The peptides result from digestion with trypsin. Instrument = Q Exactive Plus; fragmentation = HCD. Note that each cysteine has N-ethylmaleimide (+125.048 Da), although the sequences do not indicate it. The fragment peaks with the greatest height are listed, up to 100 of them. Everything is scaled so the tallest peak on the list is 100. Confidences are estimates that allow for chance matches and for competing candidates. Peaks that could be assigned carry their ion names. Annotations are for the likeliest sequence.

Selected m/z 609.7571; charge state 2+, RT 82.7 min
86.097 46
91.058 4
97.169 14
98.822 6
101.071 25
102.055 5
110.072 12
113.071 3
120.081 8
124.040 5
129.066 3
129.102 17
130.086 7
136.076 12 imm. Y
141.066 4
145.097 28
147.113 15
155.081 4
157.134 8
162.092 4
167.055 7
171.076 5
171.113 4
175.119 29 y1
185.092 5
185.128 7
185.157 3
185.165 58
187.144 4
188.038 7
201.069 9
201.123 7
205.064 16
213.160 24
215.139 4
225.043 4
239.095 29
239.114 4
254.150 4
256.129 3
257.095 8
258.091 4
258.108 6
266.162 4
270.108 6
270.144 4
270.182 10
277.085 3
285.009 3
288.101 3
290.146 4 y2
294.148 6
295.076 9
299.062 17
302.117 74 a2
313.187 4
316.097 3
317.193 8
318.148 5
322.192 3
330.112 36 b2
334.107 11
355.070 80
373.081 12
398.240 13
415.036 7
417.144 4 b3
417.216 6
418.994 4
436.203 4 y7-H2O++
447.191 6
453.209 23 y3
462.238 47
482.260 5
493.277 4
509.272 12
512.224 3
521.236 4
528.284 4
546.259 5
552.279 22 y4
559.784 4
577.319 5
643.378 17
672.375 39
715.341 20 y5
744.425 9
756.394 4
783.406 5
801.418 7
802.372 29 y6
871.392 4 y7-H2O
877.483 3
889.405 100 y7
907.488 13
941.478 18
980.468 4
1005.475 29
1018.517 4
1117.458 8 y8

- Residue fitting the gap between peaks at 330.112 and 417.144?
  Observed 87.032, residue mass 87.032, matched to serine (S).

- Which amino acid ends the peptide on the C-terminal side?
  It is arginine (R).

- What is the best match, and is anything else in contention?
  TCSSYVYDR
Reliability: 0.99
Likely also present: VLGM[+15.9949]EPLPAM[+15.9949]K (2+), giving y1 147.11; b2 213.16; b3 270.18; y2 294.15; b4 417.22; y4 462.24; b5 546.26; y6 672.38; b7 756.39; y7 801.42; y9 1005.48